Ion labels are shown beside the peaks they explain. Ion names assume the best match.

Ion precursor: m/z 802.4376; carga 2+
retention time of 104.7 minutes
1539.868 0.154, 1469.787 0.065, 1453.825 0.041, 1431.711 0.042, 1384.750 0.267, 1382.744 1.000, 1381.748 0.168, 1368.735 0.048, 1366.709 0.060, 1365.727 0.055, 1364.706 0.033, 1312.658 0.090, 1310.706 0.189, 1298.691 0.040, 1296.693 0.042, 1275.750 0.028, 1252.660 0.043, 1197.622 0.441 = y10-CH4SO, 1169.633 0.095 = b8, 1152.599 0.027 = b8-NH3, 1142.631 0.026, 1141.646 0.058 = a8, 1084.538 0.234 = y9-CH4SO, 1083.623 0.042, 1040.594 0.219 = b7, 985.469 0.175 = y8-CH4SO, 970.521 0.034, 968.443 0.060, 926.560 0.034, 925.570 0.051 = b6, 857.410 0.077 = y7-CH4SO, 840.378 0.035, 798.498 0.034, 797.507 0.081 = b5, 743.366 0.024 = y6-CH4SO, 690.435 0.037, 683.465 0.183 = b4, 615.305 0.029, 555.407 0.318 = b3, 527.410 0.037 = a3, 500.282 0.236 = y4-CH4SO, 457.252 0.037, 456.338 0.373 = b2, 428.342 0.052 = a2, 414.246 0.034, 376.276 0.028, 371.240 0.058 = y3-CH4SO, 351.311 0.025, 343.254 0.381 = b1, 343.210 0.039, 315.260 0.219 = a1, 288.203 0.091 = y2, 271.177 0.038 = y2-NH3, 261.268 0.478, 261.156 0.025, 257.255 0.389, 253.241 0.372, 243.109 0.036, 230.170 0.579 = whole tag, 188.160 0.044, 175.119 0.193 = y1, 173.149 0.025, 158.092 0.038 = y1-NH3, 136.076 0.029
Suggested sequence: [TMT6plex]-LLVQNQDEM[Oxidation]LR 99%
Mods: a TMT 6/10/11-plex tag on the N-terminus and oxidation on M9
Molecular formula: C65[13C]4H119N18[15N]O22S
Error: +0.3 ppm
Intensity explained: 50%
Bonds covered: 10 of 10
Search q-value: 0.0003
Protein match: ADP/ATP translocase (MGAL_10B012675, A0A8B6GV47)
Protein's organism: Mytilus galloprovincialis

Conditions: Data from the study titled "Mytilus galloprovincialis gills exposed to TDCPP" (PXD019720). The sample was taken from Mytilus galloprovincialis. Sample conditions: run type: fraction series; material: gills; mixed conditions: control, solvent control (acetone) and TDCPP 10 µg/L at 7 and 28 days; extract: high pH reversed-phase peptide fraction; fraction: fraction 4. Digestion of the proteins employed trypsin. The spectra were recorded on LTQ Orbitrap Elite.